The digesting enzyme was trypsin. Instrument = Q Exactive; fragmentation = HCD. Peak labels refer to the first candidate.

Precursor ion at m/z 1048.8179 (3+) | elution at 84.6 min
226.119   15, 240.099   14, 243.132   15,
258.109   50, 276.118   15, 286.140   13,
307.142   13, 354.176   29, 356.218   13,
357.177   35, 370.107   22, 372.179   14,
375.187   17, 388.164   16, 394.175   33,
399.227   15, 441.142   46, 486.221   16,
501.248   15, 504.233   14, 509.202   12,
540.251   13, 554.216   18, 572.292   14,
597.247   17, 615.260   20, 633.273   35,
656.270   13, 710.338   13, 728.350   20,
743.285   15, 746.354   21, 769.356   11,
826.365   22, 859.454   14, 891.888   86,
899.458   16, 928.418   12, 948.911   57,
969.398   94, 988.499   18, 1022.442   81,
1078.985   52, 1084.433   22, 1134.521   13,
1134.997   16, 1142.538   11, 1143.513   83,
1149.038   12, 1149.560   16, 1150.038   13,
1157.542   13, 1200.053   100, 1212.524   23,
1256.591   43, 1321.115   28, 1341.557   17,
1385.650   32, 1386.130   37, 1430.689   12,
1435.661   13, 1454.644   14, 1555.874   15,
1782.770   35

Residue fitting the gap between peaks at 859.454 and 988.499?
A difference of 129.045 is observed; it matches glutamate (E), residue mass 129.043.

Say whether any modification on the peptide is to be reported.
Yes (carbamidomethylation on C14 and carbamidomethylation on C26).

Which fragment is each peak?
307.142 y2 | 394.175 y3 | 509.202 y4 | 656.270 y5 | 969.398 y8 | 1084.433 y9 | 1212.524 y10 | 1341.557 y11 | 1454.644 y12 | 1782.770 y15 | 891.888 y15++ | 948.911 y16++ | 1022.442 y17++ | 1078.985 y18++ | 1143.513 y19++ | 1200.053 y20++ | 1256.591 y21++ | 1321.115 y22++ | 1385.650 y23++ | 276.118 b3 | 375.187 b4 | 504.233 b5 | 633.273 b6 | 746.354 b7 | 859.454 b8 | 988.499 b9 | 1134.997 y19-NH3++ | 258.109 b3-H2O | 357.177 b4-H2O | 486.221 b5-H2O | 615.260 b6-H2O | 728.350 b7-H2O | 243.132 int EI | 356.218 int EIL | 372.179 int EEI

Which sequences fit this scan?
1) SSTVEEILELFNPC(cam)ALEKDPESFDSC(cam)K (99%)

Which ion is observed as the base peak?
The ion observed at m/z 1200.053 is y20++. It represents the last 20 residues (LELFNPCALEKDPESFDSCK), charge 2+.

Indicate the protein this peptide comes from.
Uncharacterized protein (PSYICH_LOCUS2365, A0A9P0CK82), residues 137 to 163.

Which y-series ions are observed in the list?
y2, y3, y4, y5, y8, y9, y10, y11, y12, y15, y16, y17, y18, y19, y20, y21, y22 and y23.

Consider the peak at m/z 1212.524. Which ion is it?
For m/z 1212.524, the assignment is y10: the last 10 residues (KDPESFDSCK), charge 1+.